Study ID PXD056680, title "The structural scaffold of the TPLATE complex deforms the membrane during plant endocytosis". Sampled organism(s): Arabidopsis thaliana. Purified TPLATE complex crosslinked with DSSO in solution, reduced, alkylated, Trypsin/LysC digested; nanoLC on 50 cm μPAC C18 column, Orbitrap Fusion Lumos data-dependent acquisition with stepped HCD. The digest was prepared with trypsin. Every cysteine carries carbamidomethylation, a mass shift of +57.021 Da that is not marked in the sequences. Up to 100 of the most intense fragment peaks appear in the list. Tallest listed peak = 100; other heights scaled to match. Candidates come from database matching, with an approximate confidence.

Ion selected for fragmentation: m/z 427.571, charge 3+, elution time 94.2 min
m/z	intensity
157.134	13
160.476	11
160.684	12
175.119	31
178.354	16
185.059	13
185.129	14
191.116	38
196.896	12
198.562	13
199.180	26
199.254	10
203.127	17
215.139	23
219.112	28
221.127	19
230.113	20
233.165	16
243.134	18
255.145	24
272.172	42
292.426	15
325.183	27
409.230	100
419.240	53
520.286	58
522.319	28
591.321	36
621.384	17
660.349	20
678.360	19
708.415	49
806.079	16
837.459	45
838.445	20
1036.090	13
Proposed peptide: QTLLFSATFPR
Certainty: secure, 99%
PTMs: none; Formula: C60H93N15O16; Theoretical neutral mass: 1279.6925 Da; Matched intensity: 35%; Measured neutral mass: 1279.691 Da
Assignments: y_1 = 175.119 | b_2 = 230.113 | y_2-NH3 = 255.145 | y_2 = 272.172 | b_3-H2O = 325.183 | y_3 = 419.240 | y_4 = 520.286 | y_5 = 591.321 | y_6-H2O = 660.349 | y_6 = 678.360